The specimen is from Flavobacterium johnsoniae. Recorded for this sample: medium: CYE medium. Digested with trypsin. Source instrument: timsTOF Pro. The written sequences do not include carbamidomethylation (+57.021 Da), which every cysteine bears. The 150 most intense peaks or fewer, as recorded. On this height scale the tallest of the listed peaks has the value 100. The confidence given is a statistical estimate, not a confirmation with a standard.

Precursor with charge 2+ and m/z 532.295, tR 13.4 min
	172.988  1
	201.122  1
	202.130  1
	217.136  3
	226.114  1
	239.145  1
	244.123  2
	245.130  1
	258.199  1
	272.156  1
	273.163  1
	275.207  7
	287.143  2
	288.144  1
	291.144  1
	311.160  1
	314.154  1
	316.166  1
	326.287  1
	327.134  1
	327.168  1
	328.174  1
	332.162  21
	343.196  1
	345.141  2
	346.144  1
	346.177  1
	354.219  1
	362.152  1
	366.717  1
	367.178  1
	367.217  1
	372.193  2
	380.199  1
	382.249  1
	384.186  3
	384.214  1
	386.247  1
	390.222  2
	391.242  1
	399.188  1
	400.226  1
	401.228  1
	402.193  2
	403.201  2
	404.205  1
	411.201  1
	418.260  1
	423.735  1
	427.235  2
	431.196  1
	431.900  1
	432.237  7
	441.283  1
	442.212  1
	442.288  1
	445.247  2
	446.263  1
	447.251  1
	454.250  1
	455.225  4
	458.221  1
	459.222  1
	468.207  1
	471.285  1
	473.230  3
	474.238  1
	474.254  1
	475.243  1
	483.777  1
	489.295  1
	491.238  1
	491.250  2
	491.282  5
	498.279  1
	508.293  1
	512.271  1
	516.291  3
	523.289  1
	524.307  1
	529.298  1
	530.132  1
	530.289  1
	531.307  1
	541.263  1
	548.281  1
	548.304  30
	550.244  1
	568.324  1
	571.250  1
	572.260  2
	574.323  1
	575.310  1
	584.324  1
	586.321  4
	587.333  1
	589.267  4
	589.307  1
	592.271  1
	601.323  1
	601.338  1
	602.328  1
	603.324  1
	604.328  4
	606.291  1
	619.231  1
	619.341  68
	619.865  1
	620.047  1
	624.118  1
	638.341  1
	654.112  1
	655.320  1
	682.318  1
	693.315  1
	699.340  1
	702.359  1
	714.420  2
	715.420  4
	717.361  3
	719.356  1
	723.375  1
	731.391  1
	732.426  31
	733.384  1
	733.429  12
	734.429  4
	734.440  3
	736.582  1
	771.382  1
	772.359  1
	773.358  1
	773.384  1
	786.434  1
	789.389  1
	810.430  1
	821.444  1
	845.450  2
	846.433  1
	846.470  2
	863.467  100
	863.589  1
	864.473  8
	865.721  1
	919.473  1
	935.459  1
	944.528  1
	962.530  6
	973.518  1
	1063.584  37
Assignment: TVMIAGTDKK
Match confidence: 0.99
Modified residues: none; Elemental formula: C45H82N12O15S; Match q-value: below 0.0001; Measured neutral mass: 1062.575 Da; Order taken from the database: T7-D8
Peak labels:
275.207	y2
491.282	y4
548.304	y5
619.341	y6
732.426	y7
366.717	y7(2+)
863.467	y8
432.237	y8(2+)
962.530	y9
201.122	b2
332.162	b3
445.247	b4
516.291	b5
789.389	b8
474.254	y4-NH3
530.289	y5-H2O
601.338	y6-H2O
714.420	y7-H2O
845.450	y8-H2O
846.433	y8-NH3
944.528	y9-H2O
314.154	b3-H2O
427.235	b4-H2O
498.279	b5-H2O
523.289	prec-H2O(2+)
1063.584	prec
217.136	int. MI-CO
245.130	int. MI
316.166	int. MIA
343.196	int. IAGT
345.141	int. AGTD
733.429	y7+i
734.429	y7+2i
864.473	y8+i